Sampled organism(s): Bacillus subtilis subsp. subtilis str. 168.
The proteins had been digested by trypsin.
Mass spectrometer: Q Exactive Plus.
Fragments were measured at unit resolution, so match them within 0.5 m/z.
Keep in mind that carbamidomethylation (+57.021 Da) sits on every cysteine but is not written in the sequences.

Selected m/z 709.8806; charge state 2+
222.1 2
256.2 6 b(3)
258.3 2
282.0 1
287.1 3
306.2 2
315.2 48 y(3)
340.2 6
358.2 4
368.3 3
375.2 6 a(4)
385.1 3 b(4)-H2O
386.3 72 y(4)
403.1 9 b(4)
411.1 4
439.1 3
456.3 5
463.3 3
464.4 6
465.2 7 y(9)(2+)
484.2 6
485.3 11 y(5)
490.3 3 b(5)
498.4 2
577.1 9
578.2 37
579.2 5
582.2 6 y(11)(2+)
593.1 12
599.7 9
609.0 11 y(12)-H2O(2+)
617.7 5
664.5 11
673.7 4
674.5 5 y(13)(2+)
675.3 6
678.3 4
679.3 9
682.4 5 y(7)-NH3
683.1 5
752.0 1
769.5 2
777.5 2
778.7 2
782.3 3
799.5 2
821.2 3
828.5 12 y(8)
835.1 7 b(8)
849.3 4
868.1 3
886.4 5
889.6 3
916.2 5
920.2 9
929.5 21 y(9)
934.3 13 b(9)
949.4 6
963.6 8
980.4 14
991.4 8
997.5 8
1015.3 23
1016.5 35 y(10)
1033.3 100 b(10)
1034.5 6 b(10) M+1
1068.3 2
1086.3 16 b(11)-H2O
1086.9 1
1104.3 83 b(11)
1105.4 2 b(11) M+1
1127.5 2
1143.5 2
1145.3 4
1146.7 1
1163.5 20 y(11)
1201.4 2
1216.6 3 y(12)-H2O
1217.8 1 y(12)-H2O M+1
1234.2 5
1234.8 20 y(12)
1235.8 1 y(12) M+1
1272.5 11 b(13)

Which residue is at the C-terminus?
Lysine (K)

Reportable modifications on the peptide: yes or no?
No, none.

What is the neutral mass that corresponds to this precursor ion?
Taking the proton mass 1.00728 off the m/z and then multiplying by 2 gives 1417.747 Da.

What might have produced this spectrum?
1. AIAFSTEDVVAPAK (almost certain, 99%)